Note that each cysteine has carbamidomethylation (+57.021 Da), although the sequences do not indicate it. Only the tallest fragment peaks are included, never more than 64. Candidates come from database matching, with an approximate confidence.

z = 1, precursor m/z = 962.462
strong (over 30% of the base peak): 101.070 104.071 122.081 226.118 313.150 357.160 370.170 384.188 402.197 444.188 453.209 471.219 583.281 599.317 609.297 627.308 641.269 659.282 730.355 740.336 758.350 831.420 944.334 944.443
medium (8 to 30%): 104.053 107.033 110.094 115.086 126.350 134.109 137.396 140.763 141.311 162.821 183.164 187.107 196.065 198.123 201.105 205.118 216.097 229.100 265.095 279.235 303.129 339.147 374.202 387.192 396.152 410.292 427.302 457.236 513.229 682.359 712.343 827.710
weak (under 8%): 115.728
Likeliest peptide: MPQSGTGVSV 99%
Formula: C39H67N11O15S | Calculated mass: 961.4539 Da | Share of listed intensity explained: 43% | Bonds covered: 6 of 9 | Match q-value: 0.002 | Protein: 26S proteasome non-ATPase regulatory subunit 14 (PSMD14, O00487) | Species: Homo sapiens | Precursor neutral mass: 961.455 Da | Order not fixed by the main ion series: G5-G7, S9-V10
Ions assigned: 101.070 [imm. Q], 104.053 [imm. M], 187.107 [y2-H2O+], 201.105 [a2+], 205.118 [y2+], 216.097 [int. GTG], 229.100 [b2+], 303.129 [int. SGTG], 313.150 [int. PQS], 357.160 [b3+], 370.170 [int. PQSG], 444.188 [b4+], 471.219 [int. PQSGT], 641.269 [b7-H2O+], 659.282 [b7+], 730.355 [a8+], 740.336 [b8-H2O+], 758.350 [b8+], 831.420 [y9+], 944.443 [precursor-H2O+]

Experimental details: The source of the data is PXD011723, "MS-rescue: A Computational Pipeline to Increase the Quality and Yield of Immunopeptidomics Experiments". The sample derives from Homo sapiens. Immunopeptidomics of the Jurkat T-cell leukemia line, in which HLA class I peptides were isolated after cell lysis with different detergents at concentrations above or below their critical micelle concentration. The data serve to test a computational pipeline that refines peptide-spectrum assignment using the HLA allele binding specificities of the cell line. Sample conditions: strain: Jurkat; material: cells; health: T-cell acute lymphoblastic leukemia; treatment: lysis with Triton X-100; dose: 0.113% (w/v); detergent concentration: high relative to critical micelle concentration; extract: HLA class I immunoprecipitation (W6/32); fraction: pooled even fractions. No protease was added before measurement. MS instrument: Orbitrap Fusion Lumos.